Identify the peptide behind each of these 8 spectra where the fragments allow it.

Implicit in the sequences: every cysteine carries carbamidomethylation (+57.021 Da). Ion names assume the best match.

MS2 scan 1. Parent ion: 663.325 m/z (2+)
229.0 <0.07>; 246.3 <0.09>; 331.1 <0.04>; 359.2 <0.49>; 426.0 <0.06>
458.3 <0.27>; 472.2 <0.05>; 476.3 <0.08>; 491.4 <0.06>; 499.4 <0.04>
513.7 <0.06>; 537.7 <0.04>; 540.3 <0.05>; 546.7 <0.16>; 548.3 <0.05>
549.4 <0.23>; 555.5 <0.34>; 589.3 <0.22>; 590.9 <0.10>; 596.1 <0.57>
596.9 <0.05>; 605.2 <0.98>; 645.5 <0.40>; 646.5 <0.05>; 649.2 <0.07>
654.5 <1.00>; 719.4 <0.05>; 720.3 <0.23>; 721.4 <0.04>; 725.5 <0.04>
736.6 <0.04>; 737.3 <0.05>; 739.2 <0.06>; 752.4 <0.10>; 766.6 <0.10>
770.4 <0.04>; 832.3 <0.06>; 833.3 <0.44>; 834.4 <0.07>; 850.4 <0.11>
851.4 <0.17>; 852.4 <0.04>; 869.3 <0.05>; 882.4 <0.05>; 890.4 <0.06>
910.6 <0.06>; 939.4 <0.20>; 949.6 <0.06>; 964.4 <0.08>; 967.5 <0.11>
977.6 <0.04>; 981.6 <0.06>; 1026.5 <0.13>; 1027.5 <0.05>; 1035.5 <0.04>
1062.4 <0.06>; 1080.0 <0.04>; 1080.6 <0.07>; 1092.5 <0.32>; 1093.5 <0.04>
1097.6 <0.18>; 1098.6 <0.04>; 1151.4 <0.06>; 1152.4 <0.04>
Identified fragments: prec-18^2 at 654.5, y3 at 359.2, y4 at 458.3, y11^2 at 549.4, y9 at 939.4, y11 at 1097.6, y10 at 1026.5, b9-18 at 850.4, b10 at 967.5, y2 at 246.3, b10-18 at 949.6, y10+i at 1027.5, b8-18 at 737.3, b10-98 at 869.3, y8 at 882.4, b9-98 at 770.4, y11+i at 1098.6
Best hit: VEASGSS(+79.97)GLVLAR (0.50); VEASGS(+79.97)SGLVLAR (0.45)
These differ only in where the modification sits.

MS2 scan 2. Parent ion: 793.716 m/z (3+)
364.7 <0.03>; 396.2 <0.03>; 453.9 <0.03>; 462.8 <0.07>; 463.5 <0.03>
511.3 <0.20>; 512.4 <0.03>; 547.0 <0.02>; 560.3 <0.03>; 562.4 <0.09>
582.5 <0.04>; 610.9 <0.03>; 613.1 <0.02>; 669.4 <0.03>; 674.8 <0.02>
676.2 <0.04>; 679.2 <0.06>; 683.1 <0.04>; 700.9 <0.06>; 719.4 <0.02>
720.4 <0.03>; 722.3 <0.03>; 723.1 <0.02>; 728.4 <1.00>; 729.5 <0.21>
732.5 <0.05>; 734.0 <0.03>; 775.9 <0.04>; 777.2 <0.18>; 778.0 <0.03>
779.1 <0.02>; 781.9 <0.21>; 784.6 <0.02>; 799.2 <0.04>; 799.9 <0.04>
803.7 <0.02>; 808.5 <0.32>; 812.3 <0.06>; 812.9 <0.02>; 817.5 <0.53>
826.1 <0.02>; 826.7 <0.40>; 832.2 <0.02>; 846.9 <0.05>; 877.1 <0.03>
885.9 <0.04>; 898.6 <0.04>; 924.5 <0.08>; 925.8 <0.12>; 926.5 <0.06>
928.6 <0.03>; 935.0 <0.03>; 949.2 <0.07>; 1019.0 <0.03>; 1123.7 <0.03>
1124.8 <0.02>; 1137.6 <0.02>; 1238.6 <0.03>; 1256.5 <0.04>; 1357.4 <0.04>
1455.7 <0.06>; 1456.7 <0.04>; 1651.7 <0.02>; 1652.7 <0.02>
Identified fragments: y8 at 728.4, b16-18^2 at 817.5, b16^2 at 826.7, y8+i at 729.5, b4-18 or y17-18^3 at 511.3, b15^2 at 777.2, y20^2 at 925.8, y13^2 at 562.4, b7-18 at 812.3, y10 at 898.6, b11 at 1256.5, b11-18 at 1238.6, y6 at 560.3, y13 at 1123.7, y8^2 at 364.7, y18^2 at 832.2, b16 at 1651.7, y13+i at 1124.8, b16+i at 1652.7
Best hit: TPSY(+79.97)TSLHTSTPGAAVPAAAATAR (0.55); T(+79.97)PSYTSLHTSTPGAAVPAAAATAR (0.25); TPS(+79.97)YTSLHTSTPGAAVPAAAATAR (0.10)
These differ only in where the modification sits.

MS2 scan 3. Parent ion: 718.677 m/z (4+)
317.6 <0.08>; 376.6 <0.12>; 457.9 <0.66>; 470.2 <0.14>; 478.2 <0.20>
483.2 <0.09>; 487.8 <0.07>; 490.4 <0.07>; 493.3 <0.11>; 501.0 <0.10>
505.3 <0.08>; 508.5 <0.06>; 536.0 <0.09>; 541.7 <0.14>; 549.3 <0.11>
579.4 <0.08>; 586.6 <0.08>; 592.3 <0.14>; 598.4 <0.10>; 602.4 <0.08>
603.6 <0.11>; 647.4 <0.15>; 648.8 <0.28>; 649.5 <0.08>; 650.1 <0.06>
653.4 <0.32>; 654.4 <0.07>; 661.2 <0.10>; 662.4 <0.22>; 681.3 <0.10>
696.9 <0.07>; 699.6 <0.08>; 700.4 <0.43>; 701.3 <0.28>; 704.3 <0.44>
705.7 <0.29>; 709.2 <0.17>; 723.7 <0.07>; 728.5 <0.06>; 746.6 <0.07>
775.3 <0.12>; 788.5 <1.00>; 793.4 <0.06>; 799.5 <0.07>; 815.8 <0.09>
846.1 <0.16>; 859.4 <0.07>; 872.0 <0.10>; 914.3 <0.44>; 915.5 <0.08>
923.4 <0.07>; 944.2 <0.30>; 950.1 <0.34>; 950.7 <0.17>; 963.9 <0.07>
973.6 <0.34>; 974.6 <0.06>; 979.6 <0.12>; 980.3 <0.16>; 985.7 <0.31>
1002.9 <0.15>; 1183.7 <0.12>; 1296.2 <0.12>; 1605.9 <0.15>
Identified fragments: y15^2 at 788.5, y8^2 at 457.9, y8 at 914.3, y6 at 704.3, y18^2 at 950.1, b10 at 973.6, y9 at 985.7, b19^2 at 944.2, b7 at 662.4, b5 at 478.2, b16 at 1605.9, b20^2 at 979.6, b12 at 1183.7, b6 at 549.3, y9^2 or y4-17 at 493.3, y10-98^2 at 501.0, y7-18 at 799.5, b10+i at 974.6
Best hit: LPPVAALPTLPILPVLPALAPLPPAS(+79.97)PR (0.90)
PTMs: phosphorylation on S26
Bond coverage: 10 of 27

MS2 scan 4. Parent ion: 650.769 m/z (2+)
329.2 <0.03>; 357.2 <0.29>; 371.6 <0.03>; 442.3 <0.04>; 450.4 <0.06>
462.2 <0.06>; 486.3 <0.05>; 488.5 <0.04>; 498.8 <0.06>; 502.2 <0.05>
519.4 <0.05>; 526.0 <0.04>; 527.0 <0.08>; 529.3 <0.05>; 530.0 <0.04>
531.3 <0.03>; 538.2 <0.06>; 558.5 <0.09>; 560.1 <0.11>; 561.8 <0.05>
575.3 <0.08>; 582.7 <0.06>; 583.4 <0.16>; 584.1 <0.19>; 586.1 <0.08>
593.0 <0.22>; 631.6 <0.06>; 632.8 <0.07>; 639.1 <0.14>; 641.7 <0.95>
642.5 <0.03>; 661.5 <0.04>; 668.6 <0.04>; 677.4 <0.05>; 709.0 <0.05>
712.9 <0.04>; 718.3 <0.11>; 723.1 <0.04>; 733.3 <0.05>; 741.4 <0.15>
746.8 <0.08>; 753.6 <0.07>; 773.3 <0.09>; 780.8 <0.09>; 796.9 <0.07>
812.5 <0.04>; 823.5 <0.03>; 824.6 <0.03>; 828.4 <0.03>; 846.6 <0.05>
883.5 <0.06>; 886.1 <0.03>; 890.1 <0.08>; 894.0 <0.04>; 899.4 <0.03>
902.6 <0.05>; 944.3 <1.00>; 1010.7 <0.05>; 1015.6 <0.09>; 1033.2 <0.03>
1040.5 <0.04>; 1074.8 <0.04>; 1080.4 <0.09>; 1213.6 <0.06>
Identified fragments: y9 at 944.3, prec-18^2 at 641.7, b4 at 357.2, b6 at 583.4, b8 at 741.4, y7 at 718.3, y5 at 560.1, y10 at 1015.6, b11 at 1080.4, y5-98 at 462.2, b9 at 812.5, b10 at 899.4, a4 at 329.2
Best hit: VSVAPEGTAST(+79.97)SD (0.55); VSVAPEGTAS(+79.97)TSD (0.20); VSVAPEGTASTS(+79.97)D (0.20)
These differ only in where the modification sits.

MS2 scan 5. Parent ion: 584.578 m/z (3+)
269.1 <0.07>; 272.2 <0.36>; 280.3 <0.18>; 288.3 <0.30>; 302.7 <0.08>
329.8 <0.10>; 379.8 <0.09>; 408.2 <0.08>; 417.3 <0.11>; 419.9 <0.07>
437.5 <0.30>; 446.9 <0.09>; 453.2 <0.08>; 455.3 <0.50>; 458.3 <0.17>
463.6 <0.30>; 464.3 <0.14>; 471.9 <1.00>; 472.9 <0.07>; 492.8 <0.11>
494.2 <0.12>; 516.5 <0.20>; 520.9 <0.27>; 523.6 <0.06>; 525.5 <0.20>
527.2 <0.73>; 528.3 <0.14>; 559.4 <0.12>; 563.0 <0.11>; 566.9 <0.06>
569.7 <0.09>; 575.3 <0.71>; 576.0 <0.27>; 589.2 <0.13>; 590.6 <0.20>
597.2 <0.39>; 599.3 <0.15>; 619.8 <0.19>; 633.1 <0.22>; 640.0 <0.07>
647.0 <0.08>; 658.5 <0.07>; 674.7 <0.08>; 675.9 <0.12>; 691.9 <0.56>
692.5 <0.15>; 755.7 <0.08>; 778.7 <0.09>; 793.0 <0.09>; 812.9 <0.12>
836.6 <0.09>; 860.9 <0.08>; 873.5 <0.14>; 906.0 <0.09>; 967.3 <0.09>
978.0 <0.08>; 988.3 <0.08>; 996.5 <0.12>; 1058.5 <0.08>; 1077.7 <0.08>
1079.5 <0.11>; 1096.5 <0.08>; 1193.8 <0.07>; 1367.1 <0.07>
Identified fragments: y13^2 at 691.9, b9-98^2 at 455.3, b11^2 at 597.2, b3-98 at 272.2, y2 at 288.3, b12^2 at 633.1, y5^2 at 280.3, b10-98 at 996.5, y5 at 559.4, y3 at 417.3, y6^2 at 329.8, y15^2 at 793.0, b8^2 at 446.9, y6 at 658.5
Best hit: S(+79.97)SDADAQHDSVAAELR (0.80); SS(+79.97)DADAQHDSVAAELR (0.15)
These differ only in where the modification sits.

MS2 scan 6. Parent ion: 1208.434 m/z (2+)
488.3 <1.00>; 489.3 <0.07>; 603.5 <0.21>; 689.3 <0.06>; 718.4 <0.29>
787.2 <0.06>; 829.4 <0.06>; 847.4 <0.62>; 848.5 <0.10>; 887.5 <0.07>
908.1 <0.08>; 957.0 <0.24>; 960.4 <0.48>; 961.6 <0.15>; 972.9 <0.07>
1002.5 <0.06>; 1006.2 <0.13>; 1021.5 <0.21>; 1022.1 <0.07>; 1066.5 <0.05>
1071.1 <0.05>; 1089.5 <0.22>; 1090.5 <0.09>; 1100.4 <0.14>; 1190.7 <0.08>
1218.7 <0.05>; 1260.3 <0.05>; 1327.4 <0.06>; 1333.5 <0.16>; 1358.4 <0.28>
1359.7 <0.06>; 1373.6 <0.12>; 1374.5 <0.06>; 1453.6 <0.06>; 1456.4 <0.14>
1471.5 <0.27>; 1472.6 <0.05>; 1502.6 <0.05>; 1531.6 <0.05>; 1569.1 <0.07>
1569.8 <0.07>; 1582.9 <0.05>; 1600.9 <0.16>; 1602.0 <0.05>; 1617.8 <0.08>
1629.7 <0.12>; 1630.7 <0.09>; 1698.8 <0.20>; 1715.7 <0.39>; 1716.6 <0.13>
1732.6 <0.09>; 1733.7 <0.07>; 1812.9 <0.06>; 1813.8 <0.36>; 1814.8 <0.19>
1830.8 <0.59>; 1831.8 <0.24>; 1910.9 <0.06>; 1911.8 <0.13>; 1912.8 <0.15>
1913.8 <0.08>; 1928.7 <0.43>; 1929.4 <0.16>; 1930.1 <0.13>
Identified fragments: y4 at 488.3, y7 at 847.4, b15-98 at 1830.8, y8 at 960.4, b15 at 1928.7, b14-98 at 1715.7, y15-98 or b14 at 1813.8, y6 at 718.4, b11-98 at 1358.4, b12-98 at 1471.5, b15-98+i at 1831.8, y9 at 1089.5, y5 at 603.5, y17-98^2 at 1021.5, b13 at 1698.8, y11 at 1333.5, b13-98 at 1600.9, y8+i at 961.6, b9-98 at 1100.4, b11 at 1456.4, y15 at 1911.8, y16^2 at 1006.2, b14-98+i at 1716.6, y13 at 1629.7, y7+i at 848.5, y13+i at 1630.7, y9+i at 1090.5, b12 at 1569.8, y4+i at 489.3, b6-98 at 689.3, b10 at 1327.4, y7-18 at 829.4, b6 at 787.2, b13-98+i at 1602.0, y10 at 1218.7, y13-98 at 1531.6, b12-98+i at 1472.6
Best hit: IYEVS(+79.97)DS(+79.97)EDEELEDDPSER (0.95)
PTMs: phosphorylation on S5 and phosphorylation on S7
Bond coverage: 11 of 18

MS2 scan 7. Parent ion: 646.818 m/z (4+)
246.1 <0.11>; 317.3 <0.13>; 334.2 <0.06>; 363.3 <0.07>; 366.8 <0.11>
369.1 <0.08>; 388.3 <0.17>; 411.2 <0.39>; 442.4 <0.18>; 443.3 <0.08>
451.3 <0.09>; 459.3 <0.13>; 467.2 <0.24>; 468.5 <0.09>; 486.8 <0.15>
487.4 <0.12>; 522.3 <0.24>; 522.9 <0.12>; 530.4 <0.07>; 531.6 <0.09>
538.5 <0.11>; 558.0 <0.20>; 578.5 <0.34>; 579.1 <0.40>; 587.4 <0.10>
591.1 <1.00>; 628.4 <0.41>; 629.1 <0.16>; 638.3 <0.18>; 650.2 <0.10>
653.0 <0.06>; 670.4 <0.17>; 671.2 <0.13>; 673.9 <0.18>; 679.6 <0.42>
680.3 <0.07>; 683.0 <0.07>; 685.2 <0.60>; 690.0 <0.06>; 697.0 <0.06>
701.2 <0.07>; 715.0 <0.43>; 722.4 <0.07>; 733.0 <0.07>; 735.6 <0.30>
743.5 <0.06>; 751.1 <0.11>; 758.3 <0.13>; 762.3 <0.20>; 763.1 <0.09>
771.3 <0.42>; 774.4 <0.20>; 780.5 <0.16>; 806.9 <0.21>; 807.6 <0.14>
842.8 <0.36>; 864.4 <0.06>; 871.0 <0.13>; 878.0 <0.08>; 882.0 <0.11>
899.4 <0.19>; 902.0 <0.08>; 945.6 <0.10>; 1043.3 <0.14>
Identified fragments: b15^2 or b6-17 at 685.2, y18^2 at 715.0, b17^2 or y19^2 at 771.3, y17^2 at 679.6, y21^2 or b19^2 at 842.8, b16^2 at 735.6, b4-17 at 467.2, y13^2 or b11^2 at 522.3, y20^2 or b18^2 at 806.9, y14^2 at 558.0, b21^2 at 899.4, y4 at 388.3, y8-18 or y17-18^2 at 670.4, y12^2 or b10^2 at 486.8, b11 or y13 at 1043.3, b20^2 at 871.0, y3 at 317.3, y5 at 459.3, y2 at 246.1, b11-98 at 945.6, y11^2 or b9^2 at 451.3, y22^2 at 878.0, y6 at 530.4, b17-98^2 at 722.4
Best hit: TNS(+79.97)TFAGAAAAIAAATAAAGGVSAAAAAAR (0.40); T(+79.97)NSTFAGAAAAIAAATAAAGGVSAAAAAAR (0.30); TNST(+79.97)FAGAAAAIAAATAAAGGVSAAAAAAR (0.25)
These differ only in where the modification sits.

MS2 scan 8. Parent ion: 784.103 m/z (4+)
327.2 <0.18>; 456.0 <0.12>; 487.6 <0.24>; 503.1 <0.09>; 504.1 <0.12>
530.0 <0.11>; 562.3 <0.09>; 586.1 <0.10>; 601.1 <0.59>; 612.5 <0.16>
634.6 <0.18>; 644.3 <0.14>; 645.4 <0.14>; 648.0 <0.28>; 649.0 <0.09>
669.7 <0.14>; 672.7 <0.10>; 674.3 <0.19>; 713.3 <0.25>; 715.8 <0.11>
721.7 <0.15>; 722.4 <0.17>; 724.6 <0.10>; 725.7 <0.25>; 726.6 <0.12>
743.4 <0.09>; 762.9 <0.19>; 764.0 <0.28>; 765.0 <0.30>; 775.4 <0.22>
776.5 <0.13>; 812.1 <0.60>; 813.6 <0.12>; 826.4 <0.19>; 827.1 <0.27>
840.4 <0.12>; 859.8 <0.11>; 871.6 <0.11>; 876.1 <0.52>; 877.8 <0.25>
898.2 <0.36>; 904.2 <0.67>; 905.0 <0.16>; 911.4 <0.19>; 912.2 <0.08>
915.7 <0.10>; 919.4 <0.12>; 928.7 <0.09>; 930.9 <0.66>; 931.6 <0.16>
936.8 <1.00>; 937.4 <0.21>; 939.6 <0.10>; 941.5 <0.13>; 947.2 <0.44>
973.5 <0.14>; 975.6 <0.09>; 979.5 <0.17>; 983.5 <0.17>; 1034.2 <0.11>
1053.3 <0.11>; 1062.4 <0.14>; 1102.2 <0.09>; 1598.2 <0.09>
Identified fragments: y28^3 at 936.8, y28-98^3 or y27^3 at 904.2, y28-18^3 at 930.9, y15^2 at 812.1, y11^2 at 601.1, y17^2 at 876.1, y19^2 at 947.2, y19-98^2 at 898.2, y8 at 877.8, y5 at 487.6, b9 at 941.5, b12^2 at 586.1
Best hit: TPGAPPRS(+79.97)PAGTAAAGAPAS(+79.97)SPEPSM(+15.99)RPGTGR (0.60); TPGAPPRS(+79.97)PAGTAAAGAPASS(+79.97)PEPSM(+15.99)RPGTGR (0.30)
These differ only in where the modification sits.

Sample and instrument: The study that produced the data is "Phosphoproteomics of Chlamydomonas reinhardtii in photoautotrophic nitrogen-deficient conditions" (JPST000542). Phosphopeptide-enriched digests of Chlamydomonas cells analysed by LC-MS/MS on an LTQ Orbitrap. Digest: trypsin. Instrument = LTQ Orbitrap. Low-resolution MS/MS; allow 0.5 m/z on fragment masses.